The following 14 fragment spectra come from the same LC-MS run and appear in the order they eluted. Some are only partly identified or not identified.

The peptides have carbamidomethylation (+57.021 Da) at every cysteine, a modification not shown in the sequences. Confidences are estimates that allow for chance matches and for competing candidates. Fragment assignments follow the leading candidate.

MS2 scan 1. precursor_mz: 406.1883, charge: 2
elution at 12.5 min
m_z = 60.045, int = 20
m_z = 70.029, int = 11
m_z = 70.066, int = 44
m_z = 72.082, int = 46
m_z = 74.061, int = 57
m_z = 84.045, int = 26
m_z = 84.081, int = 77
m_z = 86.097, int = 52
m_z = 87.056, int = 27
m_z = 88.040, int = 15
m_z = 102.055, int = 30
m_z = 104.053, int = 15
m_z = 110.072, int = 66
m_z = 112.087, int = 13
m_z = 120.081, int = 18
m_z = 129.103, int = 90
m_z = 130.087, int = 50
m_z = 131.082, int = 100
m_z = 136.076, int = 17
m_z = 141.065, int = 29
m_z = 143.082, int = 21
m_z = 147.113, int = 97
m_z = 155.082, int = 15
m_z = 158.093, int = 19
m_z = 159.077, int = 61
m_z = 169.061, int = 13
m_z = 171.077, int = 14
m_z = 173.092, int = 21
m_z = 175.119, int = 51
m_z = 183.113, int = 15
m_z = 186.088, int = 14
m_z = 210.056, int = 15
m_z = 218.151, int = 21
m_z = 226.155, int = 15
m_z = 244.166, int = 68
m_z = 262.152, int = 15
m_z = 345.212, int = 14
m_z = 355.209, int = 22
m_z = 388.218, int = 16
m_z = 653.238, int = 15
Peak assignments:
| m/z | ion |
|---|---|
| 147.113 | y1 |
| 244.166 | y2 |
| 345.212 | y3 |
| 129.103 | y1-H2O |
| 130.087 | y1-NH3 |
| 226.155 | y2-H2O |
| 171.077 | b2-CH4SO |
| 60.045 | Imm-S |
| 70.066 | Imm-P |
| 74.061 | Imm-T |
| 84.081 | Imm-K-NH3 |
| 104.053 | Imm-M |
Candidates:
1) M(ox)STMTPK | 60%
2) MSTM(ox)TPK | 35%

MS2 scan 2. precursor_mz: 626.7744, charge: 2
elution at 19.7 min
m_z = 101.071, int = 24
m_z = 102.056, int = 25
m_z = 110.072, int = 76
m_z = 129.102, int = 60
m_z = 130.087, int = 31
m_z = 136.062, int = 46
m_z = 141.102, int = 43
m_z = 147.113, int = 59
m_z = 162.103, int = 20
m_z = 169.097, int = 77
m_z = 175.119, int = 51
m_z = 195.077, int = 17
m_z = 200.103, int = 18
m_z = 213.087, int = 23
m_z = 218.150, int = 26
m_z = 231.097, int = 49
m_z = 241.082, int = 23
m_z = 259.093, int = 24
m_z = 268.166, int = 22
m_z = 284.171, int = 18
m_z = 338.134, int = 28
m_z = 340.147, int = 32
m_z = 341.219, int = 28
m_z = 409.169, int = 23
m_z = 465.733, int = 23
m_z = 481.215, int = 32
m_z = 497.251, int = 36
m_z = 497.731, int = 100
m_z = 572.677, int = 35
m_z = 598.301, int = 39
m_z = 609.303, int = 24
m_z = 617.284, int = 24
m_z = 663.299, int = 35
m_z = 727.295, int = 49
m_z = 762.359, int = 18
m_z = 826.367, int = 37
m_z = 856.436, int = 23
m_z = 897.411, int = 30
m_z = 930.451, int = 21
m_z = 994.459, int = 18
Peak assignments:
| m/z | ion |
|---|---|
| 147.113 | y1 |
| 727.295 | y7 |
| 826.367 | y8 |
| 897.411 | y9 |
| 994.459 | y10 |
| 497.731 | y10++ |
| 259.093 | b2 |
| 129.102 | y1-H2O |
| 130.087 | y1-NH3 |
| 663.299 | y7-CH4SO |
| 930.451 | y10-CH4SO |
| 465.733 | y10-CH4SO++ |
| 241.082 | b2-H2O |
| 338.134 | b3-H2O |
| 409.169 | b4-H2O |
| 102.056 | a1 |
| 231.097 | a2 |
| 268.166 | int(PAV) |
Candidates:
1) EEPAVSM(ox)DSSGK | 90%
Mods: oxidation on M7
Molecular formula: C49H81N13O23S
Protein's organism: Caenorhabditis elegans
Order taken from the database: S6-G11

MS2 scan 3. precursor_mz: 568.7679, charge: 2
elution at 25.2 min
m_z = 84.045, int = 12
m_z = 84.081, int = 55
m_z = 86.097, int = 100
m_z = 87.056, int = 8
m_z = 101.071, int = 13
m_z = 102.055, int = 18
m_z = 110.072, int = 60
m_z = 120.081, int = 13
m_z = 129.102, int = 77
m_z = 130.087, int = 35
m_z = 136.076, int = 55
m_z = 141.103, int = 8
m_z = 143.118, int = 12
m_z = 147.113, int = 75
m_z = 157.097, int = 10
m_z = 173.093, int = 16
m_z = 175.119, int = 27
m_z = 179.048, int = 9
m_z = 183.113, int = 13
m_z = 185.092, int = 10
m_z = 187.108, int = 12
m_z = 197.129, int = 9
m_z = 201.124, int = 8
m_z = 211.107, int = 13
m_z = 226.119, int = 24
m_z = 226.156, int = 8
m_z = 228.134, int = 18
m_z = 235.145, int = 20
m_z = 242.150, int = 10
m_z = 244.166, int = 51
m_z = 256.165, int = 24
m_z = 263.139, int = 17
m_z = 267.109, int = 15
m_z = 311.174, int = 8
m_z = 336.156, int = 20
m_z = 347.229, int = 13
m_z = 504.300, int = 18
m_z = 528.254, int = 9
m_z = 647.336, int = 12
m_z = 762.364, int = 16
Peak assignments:
| m/z | ion |
|---|---|
| 147.113 | y1 |
| 347.229 | y3 |
| 647.336 | y6 |
| 762.364 | y7 |
| 228.134 | b2 |
| 129.102 | y1-H2O |
| 130.087 | y1-NH3 |
| 211.107 | b2-NH3 |
| 311.174 | b3-CH4SO |
| 84.045 | Imm-E-H2O |
| 84.081 | Imm-K-NH3 |
| 86.097 | Imm-L/I |
| 87.056 | Imm-N |
| 102.055 | Imm-E |
Candidates:
1) LNM(ox)DNGESLK | 99%
Mods: oxidation on M3
Molecular formula: C45H77N13O19S
Protein's organism: Caenorhabditis elegans
Order taken from the database: L1-N2, N5-E7, S8-L9

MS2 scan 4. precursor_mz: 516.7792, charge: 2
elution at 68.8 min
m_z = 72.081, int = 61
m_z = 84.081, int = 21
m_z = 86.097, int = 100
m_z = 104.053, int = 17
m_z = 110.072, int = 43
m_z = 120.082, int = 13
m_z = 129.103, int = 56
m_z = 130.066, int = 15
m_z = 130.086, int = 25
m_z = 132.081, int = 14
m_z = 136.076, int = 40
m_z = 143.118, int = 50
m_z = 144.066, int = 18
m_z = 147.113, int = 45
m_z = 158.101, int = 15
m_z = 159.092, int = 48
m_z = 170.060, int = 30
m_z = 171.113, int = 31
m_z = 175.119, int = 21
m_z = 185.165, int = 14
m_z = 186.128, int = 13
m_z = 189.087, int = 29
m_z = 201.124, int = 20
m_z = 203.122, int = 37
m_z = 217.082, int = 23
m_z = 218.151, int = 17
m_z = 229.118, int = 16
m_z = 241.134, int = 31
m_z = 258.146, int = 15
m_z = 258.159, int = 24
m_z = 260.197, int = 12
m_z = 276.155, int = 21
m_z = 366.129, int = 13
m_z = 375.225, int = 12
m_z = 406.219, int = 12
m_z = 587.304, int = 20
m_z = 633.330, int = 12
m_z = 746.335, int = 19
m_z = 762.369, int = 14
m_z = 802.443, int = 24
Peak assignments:
| m/z | ion |
|---|---|
| 175.119 | y1 |
| 802.443 | y7 |
| 203.122 | a2 |
| 72.081 | Imm-V |
| 86.097 | Imm-L/I |
| 104.053 | Imm-M |
Candidates:
1) MVDNTIALR | 90%
Mods: none
Molecular formula: C43H77N13O14S
Protein's organism: Caenorhabditis elegans
Order taken from the database: M1-V2, D3-L8

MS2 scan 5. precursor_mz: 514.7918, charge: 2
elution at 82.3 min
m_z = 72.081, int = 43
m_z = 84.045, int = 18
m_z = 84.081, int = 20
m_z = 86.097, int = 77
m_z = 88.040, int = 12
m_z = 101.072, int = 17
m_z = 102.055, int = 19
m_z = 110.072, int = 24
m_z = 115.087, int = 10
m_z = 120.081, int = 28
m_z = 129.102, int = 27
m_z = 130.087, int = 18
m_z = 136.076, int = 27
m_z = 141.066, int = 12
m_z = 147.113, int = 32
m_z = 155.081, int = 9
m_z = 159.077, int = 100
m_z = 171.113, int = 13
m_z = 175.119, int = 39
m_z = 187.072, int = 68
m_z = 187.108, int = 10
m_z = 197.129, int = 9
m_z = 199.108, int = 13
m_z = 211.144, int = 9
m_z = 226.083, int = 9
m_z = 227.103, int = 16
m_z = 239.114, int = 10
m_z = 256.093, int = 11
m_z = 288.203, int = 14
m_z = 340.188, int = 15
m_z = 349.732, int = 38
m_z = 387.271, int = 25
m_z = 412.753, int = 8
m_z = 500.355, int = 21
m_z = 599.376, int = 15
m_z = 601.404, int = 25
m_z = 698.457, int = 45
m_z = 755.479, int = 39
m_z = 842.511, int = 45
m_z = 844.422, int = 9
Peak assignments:
| m/z | ion |
|---|---|
| 175.119 | y1 |
| 288.203 | y2 |
| 387.271 | y3 |
| 500.355 | y4 |
| 601.404 | y5 |
| 698.457 | y6 |
| 349.732 | y6++ |
| 755.479 | y7 |
| 842.511 | y8 |
| 187.072 | b2 |
| 412.753 | y8-H2O++ |
| 256.093 | b3-H2O |
| 88.040 | a1 |
| 159.077 | a2 |
| 155.081 | int(GP) |
| 171.113 | int(PT-CO) |
| 199.108 | int(PT) |
| 72.081 | Imm-V |
| 86.097 | Imm-L/I |
Candidates:
1) DASGPTLVLR | 99%
Mods: none
Molecular formula: C44H77N13O15
Protein's organism: Caenorhabditis elegans
Order taken from the database: D1-A2

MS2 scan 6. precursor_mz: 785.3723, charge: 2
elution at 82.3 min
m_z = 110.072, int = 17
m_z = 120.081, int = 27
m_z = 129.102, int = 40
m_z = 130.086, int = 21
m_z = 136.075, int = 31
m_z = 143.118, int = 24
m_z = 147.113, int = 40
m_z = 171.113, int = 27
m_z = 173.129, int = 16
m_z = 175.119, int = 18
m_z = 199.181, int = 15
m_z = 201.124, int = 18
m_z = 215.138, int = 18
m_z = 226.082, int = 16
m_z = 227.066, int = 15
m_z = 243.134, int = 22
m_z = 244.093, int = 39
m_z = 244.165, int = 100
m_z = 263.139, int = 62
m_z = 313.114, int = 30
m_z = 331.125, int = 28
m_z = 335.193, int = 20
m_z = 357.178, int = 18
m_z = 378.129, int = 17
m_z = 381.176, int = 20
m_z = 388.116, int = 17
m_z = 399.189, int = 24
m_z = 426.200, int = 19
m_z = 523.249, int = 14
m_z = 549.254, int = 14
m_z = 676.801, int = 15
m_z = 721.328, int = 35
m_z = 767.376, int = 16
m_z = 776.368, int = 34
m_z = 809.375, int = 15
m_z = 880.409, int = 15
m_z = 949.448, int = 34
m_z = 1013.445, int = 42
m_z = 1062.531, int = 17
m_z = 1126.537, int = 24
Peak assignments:
| m/z | ion |
|---|---|
| 147.113 | y1 |
| 335.193 | y3 |
| 1013.445 | y9 |
| 1126.537 | y10 |
| 244.093 | b2 |
| 331.125 | b3 |
| 129.102 | y1-H2O |
| 130.086 | y1-NH3 |
| 949.448 | y9-CH4SO |
| 1062.531 | y10-CH4SO |
| 226.082 | b2-H2O |
| 227.066 | b2-NH3 |
| 313.114 | b3-H2O |
| 426.200 | b4-H2O |
| 776.368 | prec-H2O++ |
Candidates:
1) QDSILSM(ox)DESLTSK | 99%
Mods: oxidation on M7
Molecular formula: C63H108N16O28S
Protein's organism: Caenorhabditis elegans
Order taken from the database: Q1-D2, S6-L11, T12-S13

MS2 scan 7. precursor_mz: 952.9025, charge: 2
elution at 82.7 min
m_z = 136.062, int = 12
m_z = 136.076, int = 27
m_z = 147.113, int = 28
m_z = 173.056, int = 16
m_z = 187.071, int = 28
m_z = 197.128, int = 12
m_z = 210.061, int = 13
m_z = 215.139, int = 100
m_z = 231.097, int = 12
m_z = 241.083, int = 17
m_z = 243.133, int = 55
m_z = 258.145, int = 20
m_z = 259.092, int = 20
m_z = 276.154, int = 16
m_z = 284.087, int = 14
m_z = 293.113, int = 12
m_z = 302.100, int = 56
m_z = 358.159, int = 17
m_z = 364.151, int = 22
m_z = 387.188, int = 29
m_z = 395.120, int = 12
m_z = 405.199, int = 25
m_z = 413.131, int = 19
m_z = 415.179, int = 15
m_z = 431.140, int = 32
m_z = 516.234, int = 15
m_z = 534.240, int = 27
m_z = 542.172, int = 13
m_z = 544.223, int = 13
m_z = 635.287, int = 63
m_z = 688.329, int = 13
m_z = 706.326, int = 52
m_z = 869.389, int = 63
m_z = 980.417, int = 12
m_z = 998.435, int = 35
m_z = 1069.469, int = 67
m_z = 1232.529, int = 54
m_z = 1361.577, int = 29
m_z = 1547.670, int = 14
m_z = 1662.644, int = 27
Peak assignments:
| m/z | ion |
|---|---|
| 147.113 | y1 |
| 276.154 | y2 |
| 405.199 | y3 |
| 534.240 | y4 |
| 635.287 | y5 |
| 706.326 | y6 |
| 869.389 | y7 |
| 998.435 | y8 |
| 1069.469 | y9 |
| 1232.529 | y10 |
| 1361.577 | y11 |
| 1662.644 | y14 |
| 243.133 | b2 |
| 358.159 | b3 |
| 415.179 | b4 |
| 544.223 | b5 |
| 258.145 | y2-H2O |
| 387.188 | y3-H2O |
| 516.234 | y4-H2O |
| 980.417 | y8-H2O |
| 215.139 | a2 |
| 173.056 | int(DG) |
| 187.071 | int(GE) |
| 231.097 | int(TE) |
| 241.083 | int(EE-H2O) |
| 259.092 | int(EE) |
| 284.087 | int(EDG-H2O) |
| 293.113 | int(EY) |
| 302.100 | int(EDG) |
| 364.151 | int(EYA) |
| 431.140 | int(EDGE) |
| 136.076 | Imm-Y |
Candidates:
1) LEDGEEYAEYATEEEK | 99%
Mods: none
Molecular formula: C81H117N17O36
Protein's organism: Caenorhabditis elegans
Order taken from the database: L1-E2

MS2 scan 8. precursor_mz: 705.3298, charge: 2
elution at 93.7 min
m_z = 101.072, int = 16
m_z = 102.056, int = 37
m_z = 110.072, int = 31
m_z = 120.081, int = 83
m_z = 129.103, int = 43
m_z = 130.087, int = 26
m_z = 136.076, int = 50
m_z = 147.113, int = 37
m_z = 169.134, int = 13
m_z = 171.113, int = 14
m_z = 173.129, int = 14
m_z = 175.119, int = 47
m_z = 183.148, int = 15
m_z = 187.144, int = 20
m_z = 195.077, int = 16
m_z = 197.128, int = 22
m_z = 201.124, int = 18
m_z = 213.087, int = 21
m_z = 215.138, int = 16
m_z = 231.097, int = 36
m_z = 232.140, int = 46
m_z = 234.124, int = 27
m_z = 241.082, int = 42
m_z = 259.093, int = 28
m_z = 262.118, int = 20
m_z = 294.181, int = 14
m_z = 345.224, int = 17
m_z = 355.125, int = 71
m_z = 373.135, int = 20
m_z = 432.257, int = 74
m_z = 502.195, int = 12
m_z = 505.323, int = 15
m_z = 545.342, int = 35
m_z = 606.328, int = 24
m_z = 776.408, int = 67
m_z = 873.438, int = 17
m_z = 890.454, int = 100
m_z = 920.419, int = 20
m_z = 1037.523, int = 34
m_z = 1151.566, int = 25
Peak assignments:
| m/z | ion |
|---|---|
| 175.119 | y1 |
| 232.140 | y2 |
| 345.224 | y3 |
| 432.257 | y4 |
| 545.342 | y5 |
| 776.408 | y7 |
| 890.454 | y8 |
| 1037.523 | y9 |
| 1151.566 | y10 |
| 259.093 | b2 |
| 373.135 | b3 |
| 241.082 | b2-H2O |
| 355.125 | b3-H2O |
| 502.195 | b4-H2O |
| 102.056 | a1 |
| 231.097 | a2 |
| 171.113 | int(LG) |
| 173.129 | int(IS-CO) |
| 201.124 | int(IS) |
| 234.124 | int(NF-CO) |
| 262.118 | int(NF) |
| 120.081 | Imm-F |
Candidates:
1) EENFNACISLGR | 99%
Mods: only the fixed ones
Molecular formula: C58H92N18O21S
Protein's organism: Caenorhabditis elegans
Order taken from the database: A6-C7

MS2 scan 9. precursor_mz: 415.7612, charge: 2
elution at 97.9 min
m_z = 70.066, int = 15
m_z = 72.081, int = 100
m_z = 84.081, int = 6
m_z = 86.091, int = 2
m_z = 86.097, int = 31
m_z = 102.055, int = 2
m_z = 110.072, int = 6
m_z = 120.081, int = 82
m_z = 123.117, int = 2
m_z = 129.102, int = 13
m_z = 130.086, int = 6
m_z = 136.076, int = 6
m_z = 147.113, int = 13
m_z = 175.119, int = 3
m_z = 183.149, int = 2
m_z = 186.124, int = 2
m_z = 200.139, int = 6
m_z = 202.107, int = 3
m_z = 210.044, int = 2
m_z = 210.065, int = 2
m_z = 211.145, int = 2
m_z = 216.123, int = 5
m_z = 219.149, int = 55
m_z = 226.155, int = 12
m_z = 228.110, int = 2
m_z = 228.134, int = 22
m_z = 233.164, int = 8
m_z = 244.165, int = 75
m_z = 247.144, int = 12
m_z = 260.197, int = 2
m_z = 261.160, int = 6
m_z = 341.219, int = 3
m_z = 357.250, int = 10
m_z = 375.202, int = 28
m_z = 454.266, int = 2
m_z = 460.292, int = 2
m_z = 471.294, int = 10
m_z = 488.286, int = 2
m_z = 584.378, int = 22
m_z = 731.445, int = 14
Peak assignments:
| m/z | ion |
|---|---|
| 147.113 | y1 |
| 244.165 | y2 |
| 357.250 | y3 |
| 471.294 | y4 |
| 584.378 | y5 |
| 731.445 | y6 |
| 247.144 | b2 |
| 129.102 | y1-H2O |
| 130.086 | y1-NH3 |
| 226.155 | y2-H2O |
| 454.266 | y4-NH3 |
| 219.149 | a2 |
| 183.149 | int(LP-CO) |
| 200.139 | int(IN-CO) |
| 211.145 | int(LP) |
| 228.134 | int(IN) |
| 233.164 | int(FI-CO) |
| 261.160 | int(FI) |
| 341.219 | int(INL) |
| 375.202 | int(FIN) |
| 488.286 | int(FINL) |
| 70.066 | Imm-P |
| 72.081 | Imm-V |
| 84.081 | Imm-K-NH3 |
| 86.097 | Imm-L/I |
| 120.081 | Imm-F |
Candidates:
1) VFINLPK | 99%
Mods: none
Molecular formula: C41H67N9O9
Protein's organism: Caenorhabditis elegans
Order taken from the database: none

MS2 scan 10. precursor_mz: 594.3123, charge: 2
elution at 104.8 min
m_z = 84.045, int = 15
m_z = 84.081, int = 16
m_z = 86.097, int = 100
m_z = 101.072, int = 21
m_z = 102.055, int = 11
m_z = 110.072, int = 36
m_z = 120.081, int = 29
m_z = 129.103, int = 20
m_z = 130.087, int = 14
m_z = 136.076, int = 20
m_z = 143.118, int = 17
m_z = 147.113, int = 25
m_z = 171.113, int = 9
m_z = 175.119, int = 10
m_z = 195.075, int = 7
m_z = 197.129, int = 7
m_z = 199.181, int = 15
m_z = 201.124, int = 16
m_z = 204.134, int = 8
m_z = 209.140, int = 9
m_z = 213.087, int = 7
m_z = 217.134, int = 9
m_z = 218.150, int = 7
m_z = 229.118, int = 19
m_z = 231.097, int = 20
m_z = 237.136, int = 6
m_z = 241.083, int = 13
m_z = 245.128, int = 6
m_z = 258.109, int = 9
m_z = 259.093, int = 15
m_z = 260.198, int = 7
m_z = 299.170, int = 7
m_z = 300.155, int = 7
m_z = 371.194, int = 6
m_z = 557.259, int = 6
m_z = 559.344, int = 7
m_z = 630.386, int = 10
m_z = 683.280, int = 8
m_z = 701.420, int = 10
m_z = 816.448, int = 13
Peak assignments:
| m/z | ion |
|---|---|
| 147.113 | y1 |
| 260.198 | y2 |
| 559.344 | y5 |
| 630.386 | y6 |
| 701.420 | y7 |
| 816.448 | y8 |
| 259.093 | b2 |
| 129.103 | y1-H2O |
| 130.087 | y1-NH3 |
| 241.083 | b2-H2O |
| 102.055 | a1 |
| 231.097 | a2 |
| 201.124 | int(LD-CO) |
| 229.118 | int(LD) |
| 258.109 | int(DAA) |
| 300.155 | int(LDA) |
| 371.194 | int(LDAA) |
| 84.045 | Imm-E-H2O |
| 84.081 | Imm-K-NH3 |
| 86.097 | Imm-L/I |
Candidates:
1) EELDAAADLIK | 99%
Mods: none
Molecular formula: C51H86N12O20
Protein's organism: Caenorhabditis elegans
Order taken from the database: A7-L9

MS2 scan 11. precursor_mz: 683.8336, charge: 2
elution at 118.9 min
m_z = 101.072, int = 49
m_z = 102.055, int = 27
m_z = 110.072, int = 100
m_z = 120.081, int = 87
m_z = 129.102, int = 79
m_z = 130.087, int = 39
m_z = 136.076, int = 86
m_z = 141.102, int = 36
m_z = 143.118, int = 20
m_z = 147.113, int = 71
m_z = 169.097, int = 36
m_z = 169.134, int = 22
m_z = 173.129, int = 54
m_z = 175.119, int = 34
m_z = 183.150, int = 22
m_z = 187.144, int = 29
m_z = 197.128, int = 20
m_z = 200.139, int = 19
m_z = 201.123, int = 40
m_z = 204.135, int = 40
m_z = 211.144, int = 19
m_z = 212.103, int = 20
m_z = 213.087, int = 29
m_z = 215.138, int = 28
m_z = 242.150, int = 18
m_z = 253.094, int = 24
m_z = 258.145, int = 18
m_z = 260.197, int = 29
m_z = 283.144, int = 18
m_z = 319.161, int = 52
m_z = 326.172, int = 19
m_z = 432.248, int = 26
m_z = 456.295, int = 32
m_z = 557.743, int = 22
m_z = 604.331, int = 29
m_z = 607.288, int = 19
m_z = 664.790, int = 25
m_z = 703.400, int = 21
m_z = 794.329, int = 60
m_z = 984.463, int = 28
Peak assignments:
| m/z | ion |
|---|---|
| 147.113 | y1 |
| 794.329 | b7 |
| 129.102 | y1-H2O |
| 130.087 | y1-NH3 |
| 258.145 | y2-H2O |
| 213.087 | b2-H2O |
| 326.172 | b3-H2O |
| 102.055 | a1 |
Candidates:
1) ETLGM(ox)VM(ox)SPLEK | 60%
2) anything else | 40%

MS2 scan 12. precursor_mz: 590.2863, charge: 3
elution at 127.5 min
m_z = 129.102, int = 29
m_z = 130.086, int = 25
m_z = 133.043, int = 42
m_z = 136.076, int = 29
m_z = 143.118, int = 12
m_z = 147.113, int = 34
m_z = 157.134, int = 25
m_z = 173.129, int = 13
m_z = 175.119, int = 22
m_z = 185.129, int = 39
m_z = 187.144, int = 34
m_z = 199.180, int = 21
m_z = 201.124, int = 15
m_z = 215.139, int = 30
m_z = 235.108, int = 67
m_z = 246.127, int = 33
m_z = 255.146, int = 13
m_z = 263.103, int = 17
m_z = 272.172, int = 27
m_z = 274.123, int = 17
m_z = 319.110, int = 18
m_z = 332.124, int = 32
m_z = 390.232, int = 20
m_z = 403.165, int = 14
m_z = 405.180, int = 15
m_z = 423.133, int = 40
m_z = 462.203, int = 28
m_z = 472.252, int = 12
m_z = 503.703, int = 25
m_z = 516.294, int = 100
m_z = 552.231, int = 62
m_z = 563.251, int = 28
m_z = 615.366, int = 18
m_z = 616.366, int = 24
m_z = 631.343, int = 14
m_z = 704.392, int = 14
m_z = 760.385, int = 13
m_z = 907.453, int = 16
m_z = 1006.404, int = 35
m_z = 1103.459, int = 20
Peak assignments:
| m/z | ion |
|---|---|
| 147.113 | y1 |
| 631.343 | y5 |
| 760.385 | y6 |
| 907.453 | y7 |
| 462.203 | b5 |
| 129.102 | y1-H2O |
| 130.086 | y1-NH3 |
Candidates:
1) SGM(ox)VAAESIFEDIQQK | 90%
Mods: oxidation on M3
Molecular formula: C75H121N19O28S
Protein's organism: Caenorhabditis elegans
Order taken from the database: S1-A5, A6-I9, D12-Q15

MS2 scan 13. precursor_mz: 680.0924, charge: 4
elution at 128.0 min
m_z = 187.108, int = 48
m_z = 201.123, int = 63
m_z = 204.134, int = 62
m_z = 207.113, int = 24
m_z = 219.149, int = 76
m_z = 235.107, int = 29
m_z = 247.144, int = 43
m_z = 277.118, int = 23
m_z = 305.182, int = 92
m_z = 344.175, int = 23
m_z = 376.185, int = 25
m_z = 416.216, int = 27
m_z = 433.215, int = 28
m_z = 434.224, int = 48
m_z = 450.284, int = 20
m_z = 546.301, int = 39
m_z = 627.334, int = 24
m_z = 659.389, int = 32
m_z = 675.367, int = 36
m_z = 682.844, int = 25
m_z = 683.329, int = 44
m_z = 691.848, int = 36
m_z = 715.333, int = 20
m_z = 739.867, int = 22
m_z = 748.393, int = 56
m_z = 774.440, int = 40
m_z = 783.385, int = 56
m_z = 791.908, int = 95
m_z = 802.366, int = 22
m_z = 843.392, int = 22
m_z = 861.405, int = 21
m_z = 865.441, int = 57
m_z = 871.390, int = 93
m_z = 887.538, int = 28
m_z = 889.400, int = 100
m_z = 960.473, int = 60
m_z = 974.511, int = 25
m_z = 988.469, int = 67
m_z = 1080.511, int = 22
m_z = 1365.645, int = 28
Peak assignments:
| m/z | ion |
|---|---|
| 204.134 | y2 |
| 305.182 | y3 |
| 434.224 | y4 |
| 675.367 | y6 |
| 774.440 | y7 |
| 627.334 | y11++ |
| 691.848 | y12++ |
| 748.393 | y13++ |
| 791.908 | y14++ |
| 865.441 | y15++ |
| 715.333 | b7 |
| 802.366 | b8 |
| 889.400 | b9 |
| 988.469 | b10 |
| 187.108 | y2-NH3 |
| 416.216 | y4-H2O |
| 682.844 | y12-H2O++ |
| 683.329 | y12-NH3++ |
| 871.390 | b9-H2O |
| 861.405 | a9 |
| 960.473 | a10 |
| 201.123 | int(SI) |
| 207.113 | int(FS-CO) |
| 219.149 | int(VF-CO) |
| 235.107 | int(FS) |
| 247.144 | int(VF) |
Candidates:
1) TADGRDVSSVFSIENDHLVQIETGK | 99%
Mods: none
Molecular formula: C115H185N33O43
Protein's organism: Caenorhabditis elegans
Order taken from the database: T1-V7, N15-L18, Q20-I21, G24-K25

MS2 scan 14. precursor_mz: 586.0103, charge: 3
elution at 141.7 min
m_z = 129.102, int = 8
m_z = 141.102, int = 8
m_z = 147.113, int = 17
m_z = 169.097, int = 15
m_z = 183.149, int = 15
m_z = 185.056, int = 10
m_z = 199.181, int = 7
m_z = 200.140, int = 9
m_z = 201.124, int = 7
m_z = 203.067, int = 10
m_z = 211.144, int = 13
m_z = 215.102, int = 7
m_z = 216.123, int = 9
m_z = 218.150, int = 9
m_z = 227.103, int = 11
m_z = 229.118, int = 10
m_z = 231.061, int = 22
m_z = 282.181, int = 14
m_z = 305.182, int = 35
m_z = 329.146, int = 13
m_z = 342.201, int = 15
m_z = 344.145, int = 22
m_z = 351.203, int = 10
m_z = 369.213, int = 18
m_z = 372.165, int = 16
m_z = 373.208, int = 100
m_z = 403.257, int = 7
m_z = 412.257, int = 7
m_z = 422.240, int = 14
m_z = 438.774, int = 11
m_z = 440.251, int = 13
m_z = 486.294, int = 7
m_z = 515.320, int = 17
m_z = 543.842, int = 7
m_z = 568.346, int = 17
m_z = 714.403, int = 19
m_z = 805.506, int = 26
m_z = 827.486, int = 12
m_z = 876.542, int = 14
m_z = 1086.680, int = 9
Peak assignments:
| m/z | ion |
|---|---|
| 805.506 | y7 |
| 403.257 | y7++ |
| 876.542 | y8 |
| 438.774 | y8++ |
| 1086.680 | y10 |
| 543.842 | y10++ |
| 215.102 | b2 |
| 329.146 | b3 |
Candidates:
1) VDNLLDPIAPVHAILR | 90%
Mods: none
Molecular formula: C80H134N22O22
Protein's organism: Caenorhabditis elegans
Order taken from the database: V1-D2, L4-D6, P7-I8, P10-R16

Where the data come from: Species in the dataset: Caenorhabditis elegans and Homo sapiens. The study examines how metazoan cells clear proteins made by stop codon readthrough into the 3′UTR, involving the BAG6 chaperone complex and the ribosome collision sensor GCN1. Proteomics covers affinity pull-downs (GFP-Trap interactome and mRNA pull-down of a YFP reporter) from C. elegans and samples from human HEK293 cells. Cleavage enzyme: trypsin. Setup: Q Exactive HF, HCD.